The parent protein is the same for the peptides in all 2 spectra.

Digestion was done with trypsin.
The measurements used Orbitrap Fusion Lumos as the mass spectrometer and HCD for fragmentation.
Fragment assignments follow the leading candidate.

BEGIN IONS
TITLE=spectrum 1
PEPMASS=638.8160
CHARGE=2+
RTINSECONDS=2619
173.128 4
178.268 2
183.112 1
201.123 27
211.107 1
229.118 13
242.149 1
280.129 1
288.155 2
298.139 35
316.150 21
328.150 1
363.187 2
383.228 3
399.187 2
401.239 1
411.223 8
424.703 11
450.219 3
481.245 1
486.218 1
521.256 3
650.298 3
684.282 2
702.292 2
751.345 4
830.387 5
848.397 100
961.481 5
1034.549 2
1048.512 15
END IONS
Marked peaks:
363.19	y3 +SEK
450.22	y4 +S
521.26	y5 +A
650.30	y6 +E
751.35	y7 +T
848.40	y8 +P
424.70	y8 2+
961.48	y9 +I
481.25	y9 2+
1048.51	y10 +S
229.12	b2 +DL
316.15	b3 +S
830.39	y8-H2O
211.11	b2-H2O
298.14	b3-H2O
411.22	b4-H2O
201.12	a2
288.16	a3
328.15	int(PTE)
399.19	int(PTEA)
486.22	int(PTEAS)
Sequence: DLSIPTEASSEK
Confidence: near certain, 99%

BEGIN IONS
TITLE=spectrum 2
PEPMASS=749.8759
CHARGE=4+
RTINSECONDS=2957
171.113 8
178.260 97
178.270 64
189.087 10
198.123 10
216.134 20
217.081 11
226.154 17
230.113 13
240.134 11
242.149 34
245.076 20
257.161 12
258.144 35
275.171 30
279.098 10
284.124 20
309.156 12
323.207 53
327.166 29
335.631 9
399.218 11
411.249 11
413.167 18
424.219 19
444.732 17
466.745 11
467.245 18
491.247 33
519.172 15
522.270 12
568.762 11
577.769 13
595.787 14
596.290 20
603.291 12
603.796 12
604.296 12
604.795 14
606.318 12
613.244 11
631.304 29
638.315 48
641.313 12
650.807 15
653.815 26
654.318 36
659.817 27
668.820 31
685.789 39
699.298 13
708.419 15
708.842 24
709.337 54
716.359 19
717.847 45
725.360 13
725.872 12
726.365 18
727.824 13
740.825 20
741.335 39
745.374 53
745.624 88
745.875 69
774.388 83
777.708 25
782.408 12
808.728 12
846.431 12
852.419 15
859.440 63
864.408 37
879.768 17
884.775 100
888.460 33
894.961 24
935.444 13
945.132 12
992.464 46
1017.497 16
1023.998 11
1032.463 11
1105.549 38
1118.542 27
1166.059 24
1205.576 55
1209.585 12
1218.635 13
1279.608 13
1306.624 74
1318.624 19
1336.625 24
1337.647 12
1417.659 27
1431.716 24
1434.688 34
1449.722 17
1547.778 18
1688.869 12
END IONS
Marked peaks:
275.17	y2 +QK
491.25	y4 +SE
638.32	y5 +F
888.46	y7 +HI
444.73	y7 2+
1017.50	y8 +E
1118.54	y9 +T
1205.58	y10 +S
603.29	y10 2+
1306.62	y11 +T
653.82	y11 2+
1434.69	y12 +Q
717.85	y12 2+
1547.78	y13 +I
774.39	y13 2+
859.44	y15 2+ +GI
894.96	y16 2+ +A
1024.00	y18 2+ +EE
852.42	y23 3+
884.78	y24 3+ +P
217.08	b2 +ES
604.80	b11 2+
1279.61	b12 +A
1336.63	b13 +G
668.82	b13 2+
1449.72	b14 +I
725.36	b14 2+
257.16	y2-H2O
258.14	y2-NH3
1417.66	y12-NH3
708.84	y12-H2O 2+
709.34	y12-NH3 2+
327.17	b3-H2O
424.22	b4-H2O
466.75	b9-H2O 2+
595.79	b11-H2O 2+
631.30	b12-H2O 2+
1318.62	b13-H2O
659.82	b13-H2O 2+
1431.72	b14-H2O
716.36	b14-H2O 2+
189.09	a2
745.37	precursor-H2O 4+
745.62	precursor-NH3 4+
171.11	int(GI)
198.12	int(SK-H2O)
216.13	int(SK)
226.15	int(KP)
230.11	int(QT)
242.15	int(IQ)
245.08	int(DE)
284.12	int(PAD)
323.21	int(KPP)
413.17	int(PADE)
613.24	int(PADEEA)
596.29	b11-H2O 2+ 13C
603.80	y10 2+ 13C
604.30	y10 2+ 13C2
654.32	y11 2+ 13C
745.88	precursor-NH3 4+ 13C
Sequence: ESKPPKPADEEAGIIQTSTEHIFSEQK
Confidence: near certain, 99%

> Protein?
Microtubule-associated protein (MAP2, A0A8I5R684, Papio anubis).